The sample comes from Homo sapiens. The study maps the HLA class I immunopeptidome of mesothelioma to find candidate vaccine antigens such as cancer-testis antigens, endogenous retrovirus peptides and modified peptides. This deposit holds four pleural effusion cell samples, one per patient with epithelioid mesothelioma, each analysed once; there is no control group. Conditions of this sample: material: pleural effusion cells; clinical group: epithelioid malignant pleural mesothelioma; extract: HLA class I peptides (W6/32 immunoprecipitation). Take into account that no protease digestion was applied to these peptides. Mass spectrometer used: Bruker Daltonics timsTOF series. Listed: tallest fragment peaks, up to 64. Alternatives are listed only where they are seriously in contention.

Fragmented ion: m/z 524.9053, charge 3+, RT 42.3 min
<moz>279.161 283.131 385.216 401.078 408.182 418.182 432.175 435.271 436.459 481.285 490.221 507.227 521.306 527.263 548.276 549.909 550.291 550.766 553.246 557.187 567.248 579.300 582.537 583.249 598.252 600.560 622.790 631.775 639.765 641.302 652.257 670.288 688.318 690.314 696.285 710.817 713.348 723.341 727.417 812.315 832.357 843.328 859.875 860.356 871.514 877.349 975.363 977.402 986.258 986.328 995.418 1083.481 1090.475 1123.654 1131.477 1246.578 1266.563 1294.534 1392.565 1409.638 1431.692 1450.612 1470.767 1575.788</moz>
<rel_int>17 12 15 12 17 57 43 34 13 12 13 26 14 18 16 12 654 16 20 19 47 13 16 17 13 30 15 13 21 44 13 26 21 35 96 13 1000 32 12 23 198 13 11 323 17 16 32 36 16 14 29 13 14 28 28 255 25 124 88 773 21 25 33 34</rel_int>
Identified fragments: 279.161 (y2) | 385.216 (internal DRL) | 435.271 (y3) | 548.276 (internal YDRL) | 550.291 (y4) | 598.252 (b4) | 713.348 (y5) | 832.357 (a6) | 843.328 (b6-NH3) | 860.356 (b6) | 1090.475 (y8) | 1246.578 (y9) | 1294.534 (b9) | 1392.565 (y10-NH3) | 1409.638 (y10)
Proposed peptide: YYRDDFYDRLF (confidence 99%)
Modifications: none
Chemical formula: C75H97N17O21
Calculated mass: 1571.7045 Da
Precursor mass error: -6.6 ppm
Matched intensity: 75%
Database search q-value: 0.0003
Protein's organism: Homo sapiens
Observed mass: 1571.694 Da